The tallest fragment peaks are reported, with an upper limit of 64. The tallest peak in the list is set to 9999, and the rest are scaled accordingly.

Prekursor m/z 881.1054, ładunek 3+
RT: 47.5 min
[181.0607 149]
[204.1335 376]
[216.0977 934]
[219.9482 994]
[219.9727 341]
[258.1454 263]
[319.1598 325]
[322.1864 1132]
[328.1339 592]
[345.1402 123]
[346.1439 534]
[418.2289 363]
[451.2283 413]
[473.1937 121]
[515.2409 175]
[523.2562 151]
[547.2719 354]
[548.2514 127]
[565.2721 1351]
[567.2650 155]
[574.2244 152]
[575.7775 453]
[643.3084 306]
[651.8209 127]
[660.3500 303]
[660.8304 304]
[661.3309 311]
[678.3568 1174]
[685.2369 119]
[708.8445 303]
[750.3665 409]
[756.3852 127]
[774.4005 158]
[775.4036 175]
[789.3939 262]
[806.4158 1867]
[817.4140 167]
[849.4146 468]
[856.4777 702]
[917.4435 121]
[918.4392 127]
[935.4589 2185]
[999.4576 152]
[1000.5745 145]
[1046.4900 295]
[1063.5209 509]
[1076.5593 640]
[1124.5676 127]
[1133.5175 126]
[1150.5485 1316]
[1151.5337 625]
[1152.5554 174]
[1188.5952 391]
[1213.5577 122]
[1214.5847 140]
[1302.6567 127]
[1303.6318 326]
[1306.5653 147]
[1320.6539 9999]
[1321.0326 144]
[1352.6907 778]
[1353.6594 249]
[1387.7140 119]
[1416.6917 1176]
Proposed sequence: none found

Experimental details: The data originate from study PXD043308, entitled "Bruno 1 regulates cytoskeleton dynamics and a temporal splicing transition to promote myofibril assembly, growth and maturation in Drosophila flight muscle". The origin of the sample is Drosophila melanogaster. Protein cleavage by trypsin. Instrument = Q Exactive HF; fragmentation = HCD.